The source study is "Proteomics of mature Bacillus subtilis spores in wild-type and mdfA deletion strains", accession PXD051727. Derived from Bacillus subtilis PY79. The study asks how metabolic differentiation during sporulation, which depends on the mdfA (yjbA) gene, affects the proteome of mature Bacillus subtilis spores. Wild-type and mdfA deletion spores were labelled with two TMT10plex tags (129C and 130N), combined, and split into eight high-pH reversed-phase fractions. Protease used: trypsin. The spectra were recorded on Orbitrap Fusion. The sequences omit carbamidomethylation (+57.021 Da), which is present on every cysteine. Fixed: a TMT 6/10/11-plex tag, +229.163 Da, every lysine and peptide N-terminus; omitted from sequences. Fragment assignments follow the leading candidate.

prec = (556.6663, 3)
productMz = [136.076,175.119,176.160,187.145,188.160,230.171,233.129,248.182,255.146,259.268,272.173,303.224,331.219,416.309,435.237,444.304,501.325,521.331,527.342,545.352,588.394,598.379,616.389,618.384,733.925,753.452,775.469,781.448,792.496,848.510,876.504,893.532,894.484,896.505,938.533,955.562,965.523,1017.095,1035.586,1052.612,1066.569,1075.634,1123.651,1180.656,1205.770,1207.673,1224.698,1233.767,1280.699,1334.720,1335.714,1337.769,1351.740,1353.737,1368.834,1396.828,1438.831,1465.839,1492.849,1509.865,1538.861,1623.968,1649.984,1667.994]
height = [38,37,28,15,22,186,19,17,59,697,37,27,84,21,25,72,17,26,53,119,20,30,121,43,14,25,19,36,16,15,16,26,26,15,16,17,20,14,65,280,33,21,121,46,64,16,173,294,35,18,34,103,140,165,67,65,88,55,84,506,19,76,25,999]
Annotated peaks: 136.076 is imm(Y), 175.119 is y1, 230.171 is cleaved tag, 255.146 is y2-NH3, 272.173 is y2, 303.224 is a1, 331.219 is b1, 416.309 is a2, 435.237 is y3, 444.304 is b2, 527.342 is b3-H2O, 545.352 is b3, 588.394 is a4, 598.379 is b4-H2O, 616.389 is b4, 618.384 is int. PYK, 775.469 is y4-NH3, 781.448 is int. PYKY, 792.496 is y4, 848.510 is a6, 876.504 is b6, 938.533 is y5-NH3, 955.562 is y5, 1035.586 is y6-NH3, 1052.612 is y6, 1123.651 is y7, 1205.770 is a7, 1207.673 is y8-NH3, 1224.698 is y8, 1233.767 is b7, 1368.834 is a8, 1396.828 is b8, 1667.994 is prec
Possible peptides:
- TITAPYKYPR: 0.99
Modified residues: only the fixed ones
Elemental formula: C73[13C]8H128N16[15N]2O19
Intensity explained: 57%
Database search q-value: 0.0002
Source protein: Uncharacterized acyl--CoA ligase YtcI (ytcI, C0SPB0)
Observed mass: 1666.977 Da